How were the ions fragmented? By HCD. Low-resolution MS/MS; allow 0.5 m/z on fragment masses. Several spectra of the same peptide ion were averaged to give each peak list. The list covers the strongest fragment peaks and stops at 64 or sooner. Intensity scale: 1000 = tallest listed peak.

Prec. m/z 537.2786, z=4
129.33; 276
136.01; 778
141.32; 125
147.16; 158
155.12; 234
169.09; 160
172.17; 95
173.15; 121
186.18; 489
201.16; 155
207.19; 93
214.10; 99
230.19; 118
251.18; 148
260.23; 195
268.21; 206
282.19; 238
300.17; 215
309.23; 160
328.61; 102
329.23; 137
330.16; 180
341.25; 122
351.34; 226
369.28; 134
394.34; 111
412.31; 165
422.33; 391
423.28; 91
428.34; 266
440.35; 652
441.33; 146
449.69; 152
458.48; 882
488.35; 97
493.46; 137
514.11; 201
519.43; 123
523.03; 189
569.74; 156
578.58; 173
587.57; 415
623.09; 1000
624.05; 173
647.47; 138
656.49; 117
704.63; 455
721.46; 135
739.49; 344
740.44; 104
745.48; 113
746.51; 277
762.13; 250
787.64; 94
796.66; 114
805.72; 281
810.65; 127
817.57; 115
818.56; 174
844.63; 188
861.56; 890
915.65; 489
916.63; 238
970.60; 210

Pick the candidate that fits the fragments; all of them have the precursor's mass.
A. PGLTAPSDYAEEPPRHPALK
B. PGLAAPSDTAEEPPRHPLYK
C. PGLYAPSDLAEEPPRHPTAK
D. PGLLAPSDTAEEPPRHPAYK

(A)
How many b and y ions does each candidate match? 20 for A, 9 for B, 4 for C and 4 for D.

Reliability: 0.99
Peak annotations:
147.16 y1
260.23 y2
428.34 y4
721.46 y6
818.56 y7
915.65 y8
458.48 y8 2+
523.03 y9 2+
587.57 y10 2+
623.09 y11 2+
704.63 y12 2+
762.13 y13 2+
805.72 y14 2+
155.12 b2
268.21 b3
369.28 b4
440.35 b5
739.49 b8
422.33 b5-H2O
341.25 a4
412.31 a5
136.01 imm Y
423.28 b5-H2O isotope
441.33 b5 isotope
740.44 b8 isotope
916.63 y8 isotope